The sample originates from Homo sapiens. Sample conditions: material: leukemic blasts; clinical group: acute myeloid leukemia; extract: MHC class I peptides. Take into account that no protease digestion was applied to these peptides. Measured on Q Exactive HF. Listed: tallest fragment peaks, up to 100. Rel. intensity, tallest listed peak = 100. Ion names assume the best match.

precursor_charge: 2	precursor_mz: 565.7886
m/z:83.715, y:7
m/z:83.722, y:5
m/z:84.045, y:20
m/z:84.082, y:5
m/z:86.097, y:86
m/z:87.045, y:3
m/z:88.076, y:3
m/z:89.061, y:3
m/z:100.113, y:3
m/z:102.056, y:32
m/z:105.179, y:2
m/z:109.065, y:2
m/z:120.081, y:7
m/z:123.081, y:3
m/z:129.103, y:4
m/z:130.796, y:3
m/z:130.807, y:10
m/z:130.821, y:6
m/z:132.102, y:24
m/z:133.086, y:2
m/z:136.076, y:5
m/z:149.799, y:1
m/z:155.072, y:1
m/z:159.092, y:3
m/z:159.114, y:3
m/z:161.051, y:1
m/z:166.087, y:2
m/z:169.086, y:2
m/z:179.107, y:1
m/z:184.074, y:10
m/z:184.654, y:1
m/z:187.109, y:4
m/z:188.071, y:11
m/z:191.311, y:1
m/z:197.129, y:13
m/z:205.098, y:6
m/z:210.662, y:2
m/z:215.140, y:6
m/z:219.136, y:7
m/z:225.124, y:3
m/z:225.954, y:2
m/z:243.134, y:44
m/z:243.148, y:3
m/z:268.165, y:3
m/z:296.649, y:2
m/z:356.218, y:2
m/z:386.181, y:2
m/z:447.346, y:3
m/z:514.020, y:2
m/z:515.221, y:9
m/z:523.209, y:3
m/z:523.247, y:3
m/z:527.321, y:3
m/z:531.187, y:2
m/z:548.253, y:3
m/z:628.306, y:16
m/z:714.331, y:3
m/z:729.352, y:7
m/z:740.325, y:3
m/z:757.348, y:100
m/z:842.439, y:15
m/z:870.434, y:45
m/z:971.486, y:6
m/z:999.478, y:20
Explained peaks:
132.10 → y1
386.18 → b3
515.22 → b4
628.31 → b5
757.35 → b6
870.43 → b7
999.48 → b8
243.13 → y2-H2O
356.22 → y3-H2O
740.33 → b6-NH3
729.35 → a6
842.44 → a7
971.49 → a8
84.05 → immonium E-H2O
86.10 → immonium L/I
102.06 → immonium E
What it could be:
- NRDELELEL | firm
Molecular formula: C47H79N13O19 | Error: +1.0 ppm | Intensity explained: 70% | Backbone bonds with an ion: 6 of 8 | From protein: Nuclear mitotic apparatus protein 1 (NUMA1, Q14980) | Residues: 229-237 | Precursor neutral mass: 1129.563 Da | Residues whose order the peaks leave open: N1-D3